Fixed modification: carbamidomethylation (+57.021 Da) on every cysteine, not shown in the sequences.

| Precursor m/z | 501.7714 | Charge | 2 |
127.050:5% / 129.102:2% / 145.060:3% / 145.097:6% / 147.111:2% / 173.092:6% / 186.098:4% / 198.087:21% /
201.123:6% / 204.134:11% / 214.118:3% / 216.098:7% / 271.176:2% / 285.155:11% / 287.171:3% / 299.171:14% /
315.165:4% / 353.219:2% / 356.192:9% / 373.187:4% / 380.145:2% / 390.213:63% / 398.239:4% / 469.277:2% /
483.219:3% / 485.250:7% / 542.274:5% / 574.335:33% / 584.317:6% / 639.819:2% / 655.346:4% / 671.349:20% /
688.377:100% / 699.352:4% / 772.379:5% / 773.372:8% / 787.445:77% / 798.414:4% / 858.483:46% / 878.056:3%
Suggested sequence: [Carbamyl]-TAVNALWGK
How sure: 0.85
Modified residues: carbamylation on the N-terminus
Molecular formula: C45H71N13O13
Monoisotopic mass: 1001.5294 Da
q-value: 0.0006
From protein: Hemoglobin subunit delta (HBD, P02042)
Position in protein: 10-18
Residues the ladder does not order: A5-L6
Fragment annotation:
129.102,y1-H2O
145.060,b1
147.111,y1
198.087,b2-H2O
204.134,y2
214.118,internal VN
216.098,b2
285.155,internal AVN
287.171,a3
299.171,internal NAL
315.165,b3
356.192,internal AVNA
373.187,y3-NH3
390.213,y3
398.239,internal VNAL
483.219,b5-NH3
485.250,internal NALW
574.335,y5
671.349,y6-NH3
688.377,y6
787.445,y7
858.483,y8

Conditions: Origin (species): Homo sapiens. Recorded for this sample: material: synovial tissue biopsy; clinical group: rheumatoid arthritis, myeloid pathotype; treatment: none (treatment-naive); extract: total proteome. Proteins were cut into peptides with trypsin. Instrument of acquisition: Q Exactive.